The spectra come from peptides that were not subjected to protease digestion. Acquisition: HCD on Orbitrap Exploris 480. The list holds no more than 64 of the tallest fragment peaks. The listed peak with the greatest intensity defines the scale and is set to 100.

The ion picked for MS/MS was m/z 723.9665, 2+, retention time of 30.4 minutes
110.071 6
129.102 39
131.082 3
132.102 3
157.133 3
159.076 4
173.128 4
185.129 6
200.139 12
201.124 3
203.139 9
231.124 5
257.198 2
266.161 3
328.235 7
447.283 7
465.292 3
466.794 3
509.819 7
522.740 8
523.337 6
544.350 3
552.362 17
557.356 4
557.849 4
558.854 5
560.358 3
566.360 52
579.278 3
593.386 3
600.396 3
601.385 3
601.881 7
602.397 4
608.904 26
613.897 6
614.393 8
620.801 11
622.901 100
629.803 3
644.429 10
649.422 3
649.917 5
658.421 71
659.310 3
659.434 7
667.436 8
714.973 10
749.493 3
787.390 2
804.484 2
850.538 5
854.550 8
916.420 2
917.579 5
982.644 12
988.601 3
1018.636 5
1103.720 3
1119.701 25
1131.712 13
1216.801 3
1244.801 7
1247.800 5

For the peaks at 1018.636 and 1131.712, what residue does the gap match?
The separation is 113.076, consistent with leucine or isoleucine (L/I) at residue mass 113.084.

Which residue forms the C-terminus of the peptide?
L/I, leucine or isoleucine.

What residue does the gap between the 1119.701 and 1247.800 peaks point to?
Measured gap 128.099 versus residue mass 128.095: a match to lysine (K).

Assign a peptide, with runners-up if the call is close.
AKKHKRTPALIAL
P(correct): 0.99

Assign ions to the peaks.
{"y1 +L": 132.102, "y2 +A": 203.139, "y8": 854.550, "y9 +K": 982.644, "y10 +H": 1119.701, "y10²⁺": 560.358, "y11 +K": 1247.800, "b2 +AK": 200.139, "b3 +K": 328.235, "b4 +H": 465.292, "b5 +K": 593.386, "b6 +R": 749.493, "b7 +T": 850.538, "b9 +PA": 1018.636, "b9²⁺": 509.819, "b10 +L": 1131.712, "b10²⁺": 566.360, "b11 +I": 1244.801, "b11²⁺": 622.901, "b12²⁺ +A": 658.421, "y2-H2O": 185.129, "b4-H2O": 447.283, "b10-H2O²⁺": 557.356, "b10-NH3²⁺": 557.849, "b11-H2O²⁺": 613.897, "b11-NH3²⁺": 614.393, "b12-H2O²⁺": 649.422, "a10": 1103.720, "a11": 1216.801, "precursor-H2O²⁺": 714.973, "internal-KK": 257.198, "internal-KH": 266.161, "immonium H": 110.071}

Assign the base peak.
At m/z 622.901: b11²⁺, corresponding to the first 11 residues (AKKHKRTPALI), charge 2+.

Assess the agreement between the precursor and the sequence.
Against the calculated m/z of 723.9670, the error is -0.7 ppm.

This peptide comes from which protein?
Aldo-keto reductase family 1 member C1 (AKR1C1, Q04828, Homo sapiens), residues 245 to 257; the same sequence is also encoded elsewhere (other genes: 2).

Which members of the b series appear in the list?
b2, b3, b4, b5, b6, b7, b9, b10, b11 and b12.